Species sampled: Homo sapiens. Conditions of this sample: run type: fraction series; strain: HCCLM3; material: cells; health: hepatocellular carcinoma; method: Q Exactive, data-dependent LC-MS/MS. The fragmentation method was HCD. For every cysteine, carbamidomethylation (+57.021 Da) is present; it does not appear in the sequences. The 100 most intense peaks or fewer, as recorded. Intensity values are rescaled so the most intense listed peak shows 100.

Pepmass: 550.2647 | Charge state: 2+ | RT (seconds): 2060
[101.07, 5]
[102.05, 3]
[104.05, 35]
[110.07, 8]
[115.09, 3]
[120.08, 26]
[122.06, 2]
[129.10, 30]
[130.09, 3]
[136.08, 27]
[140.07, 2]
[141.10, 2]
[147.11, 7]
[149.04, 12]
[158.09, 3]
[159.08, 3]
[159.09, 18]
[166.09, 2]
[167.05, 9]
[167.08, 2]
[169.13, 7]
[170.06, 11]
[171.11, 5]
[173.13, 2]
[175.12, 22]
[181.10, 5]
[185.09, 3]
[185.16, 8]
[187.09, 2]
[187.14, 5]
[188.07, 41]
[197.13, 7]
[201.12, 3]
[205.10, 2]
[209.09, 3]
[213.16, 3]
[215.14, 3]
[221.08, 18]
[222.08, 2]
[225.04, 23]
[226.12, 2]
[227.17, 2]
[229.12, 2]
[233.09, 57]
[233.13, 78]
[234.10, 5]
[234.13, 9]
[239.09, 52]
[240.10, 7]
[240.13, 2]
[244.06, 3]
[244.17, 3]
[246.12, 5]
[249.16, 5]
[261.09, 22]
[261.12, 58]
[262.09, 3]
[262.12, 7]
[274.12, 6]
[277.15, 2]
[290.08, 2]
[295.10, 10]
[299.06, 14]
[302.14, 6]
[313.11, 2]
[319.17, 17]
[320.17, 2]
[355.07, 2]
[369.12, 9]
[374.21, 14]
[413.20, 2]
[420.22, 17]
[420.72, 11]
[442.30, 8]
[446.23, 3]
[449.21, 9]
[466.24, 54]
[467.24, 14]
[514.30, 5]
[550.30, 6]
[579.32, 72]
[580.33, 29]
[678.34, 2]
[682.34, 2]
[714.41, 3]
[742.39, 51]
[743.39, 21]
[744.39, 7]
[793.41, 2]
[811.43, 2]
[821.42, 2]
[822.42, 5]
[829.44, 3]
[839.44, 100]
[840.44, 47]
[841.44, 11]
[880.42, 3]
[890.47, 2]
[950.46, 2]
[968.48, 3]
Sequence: MEPYIFGSR
Confidence: high, 99%
Matched intensity: 67%; Bonds covered: 7 of 8; Source protein: Small ribosomal subunit protein uS2m (MRPS2, Q9Y399); Position in protein: 102-110; Taxon: Homo sapiens
Fragment matches: 102.05 (imm(E)) | 104.05 (imm(M)) | 120.08 (imm(F)) | 136.08 (imm(Y)) | 158.09 (y1-NH3) | 175.12 (y1) | 205.10 (int. FG) | 233.09 (a2) | 233.13 (int. PY-CO) | 234.10 (a2+i) | 234.13 (int. PY-CO+i) | 249.16 (int. YI-CO) | 261.09 (b2) | 261.12 (int. PY) | 262.09 (b2+i) | 262.12 (int. PY+i) | 277.15 (int. YI) | 302.14 (y3-NH3) | 319.17 (y3) | 320.17 (y3+i) | 374.21 (int. PYI) | 420.22 (y7^2) | 420.72 (y7^2+i) | 449.21 (y4-NH3) | 466.24 (y4) | 467.24 (y4+i) | 579.32 (y5) | 580.33 (y5+i) | 742.39 (y6) | 743.39 (y6+i) | 744.39 (y6+2i) | 821.42 (y7-H2O) | 822.42 (y7-NH3) | 839.44 (y7) | 840.44 (y7+i) | 841.44 (y7+2i) | 968.48 (y8)